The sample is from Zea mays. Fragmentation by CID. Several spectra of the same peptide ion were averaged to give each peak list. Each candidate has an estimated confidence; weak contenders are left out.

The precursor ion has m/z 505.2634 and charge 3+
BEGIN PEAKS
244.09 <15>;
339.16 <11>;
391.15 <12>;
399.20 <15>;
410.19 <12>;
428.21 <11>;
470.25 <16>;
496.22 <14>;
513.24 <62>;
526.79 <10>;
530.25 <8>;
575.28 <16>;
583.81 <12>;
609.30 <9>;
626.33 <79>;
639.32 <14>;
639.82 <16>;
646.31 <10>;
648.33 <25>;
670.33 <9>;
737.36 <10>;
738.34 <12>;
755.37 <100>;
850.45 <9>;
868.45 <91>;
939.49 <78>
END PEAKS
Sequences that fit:
#1 AFENLALEINSHR | very high, 99%
Monoisotopic mass: 1512.7685 Da; Share of listed intensity explained: 95%; Cleavages seen: 10 of 12; Order not shown by the fragments: A1-F2, S11-H12
Peak identities: y3 399.20; y4 513.24; y5 626.33; y6 755.37; y7 868.45; y8 939.49; y8(2+) 470.25; y9(2+) 526.79; y10(2+) 583.81; y11(2+) 648.33; b5 575.28; b6 646.31; b12(2+) 670.33; y4-NH3 496.22; y5-NH3 609.30; y6-H2O 737.36; y6-NH3 738.34; y7-H2O 850.45; y11-H2O(2+) 639.32; y11-NH3(2+) 639.82; internal EN 244.09; internal FEN 391.15; internal ENLA 428.21